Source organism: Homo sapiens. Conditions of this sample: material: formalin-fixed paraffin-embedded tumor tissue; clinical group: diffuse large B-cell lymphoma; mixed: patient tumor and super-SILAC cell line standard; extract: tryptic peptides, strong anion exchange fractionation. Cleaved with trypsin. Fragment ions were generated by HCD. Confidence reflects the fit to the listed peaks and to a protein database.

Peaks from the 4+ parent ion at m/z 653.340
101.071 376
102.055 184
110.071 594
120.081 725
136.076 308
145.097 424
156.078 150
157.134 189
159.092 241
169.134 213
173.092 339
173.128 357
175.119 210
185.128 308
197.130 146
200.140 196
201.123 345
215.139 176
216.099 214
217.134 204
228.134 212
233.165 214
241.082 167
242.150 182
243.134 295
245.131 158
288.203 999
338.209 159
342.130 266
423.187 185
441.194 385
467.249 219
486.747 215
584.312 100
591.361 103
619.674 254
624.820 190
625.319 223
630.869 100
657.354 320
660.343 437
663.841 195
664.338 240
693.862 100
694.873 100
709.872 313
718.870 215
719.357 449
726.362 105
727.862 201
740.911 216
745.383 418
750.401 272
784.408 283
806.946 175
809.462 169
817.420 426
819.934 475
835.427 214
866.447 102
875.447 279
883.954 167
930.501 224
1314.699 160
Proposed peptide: EETVLATVQ(+0.98)ALQTASHLSQQADLR
Conf.: 0.50
Alternatives: EETVLATVQALQTASHLSQQADLR isolated at M+1 (confidence 0.40)
The 1 Da shift has two readings: isotope or deamidation.
Taxon: Homo sapiens | Observed mass: 2609.331 Da
Peaks accounted for for the first candidate:
mz,ion
101.071,immonium Q
102.055,a_1
110.071,immonium H
175.119,y_1
241.082,b_2-H2O
288.203,y_2
342.130,b_3-H2O
441.194,b_4-H2O
584.312,y_5-H2O
625.319,b_6-H2O
663.841,y_12²⁺
664.338,y_12²⁺+i
718.870,y_13-H2O²⁺
719.357,y_13-NH3²⁺
726.362,b_7-H2O
727.862,y_13²⁺
784.408,y_14²⁺
817.420,y_7
819.934,y_15²⁺
875.447,y_16-H2O²⁺
930.501,y_8